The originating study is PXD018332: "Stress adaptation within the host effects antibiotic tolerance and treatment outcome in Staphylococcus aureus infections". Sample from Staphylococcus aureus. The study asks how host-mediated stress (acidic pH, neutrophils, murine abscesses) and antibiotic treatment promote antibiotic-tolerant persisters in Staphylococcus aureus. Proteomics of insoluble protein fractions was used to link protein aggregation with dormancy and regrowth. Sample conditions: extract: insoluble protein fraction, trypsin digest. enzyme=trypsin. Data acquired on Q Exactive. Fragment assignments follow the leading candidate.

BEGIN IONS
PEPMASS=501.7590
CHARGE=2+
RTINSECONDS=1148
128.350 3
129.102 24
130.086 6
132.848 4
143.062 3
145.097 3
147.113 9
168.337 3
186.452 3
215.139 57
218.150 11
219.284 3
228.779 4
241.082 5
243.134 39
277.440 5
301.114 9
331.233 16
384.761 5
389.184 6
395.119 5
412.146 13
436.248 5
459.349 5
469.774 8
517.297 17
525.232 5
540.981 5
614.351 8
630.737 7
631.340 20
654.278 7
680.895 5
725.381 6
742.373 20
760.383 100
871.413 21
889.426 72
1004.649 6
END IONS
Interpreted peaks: 147.113 -> y1; 218.150 -> y2; 331.233 -> y3; 517.297 -> y5; 631.340 -> y6; 760.383 -> y7; 889.426 -> y8; 243.134 -> b2; 129.102 -> y1-H2O; 130.086 -> y1-NH3; 742.373 -> y7-H2O; 871.413 -> y8-H2O; 525.232 -> b5-H2O; 654.278 -> b6-H2O; 215.139 -> a2; 301.114 -> internal ENG
Best candidate: IEENGELAK
Reliability: near certain
Modified residues: none
Chemical formula: C42H71N11O17
Matched intensity: 78%
Backbone bonds with an ion: 7 of 8
Neutral mass: 1001.503 Da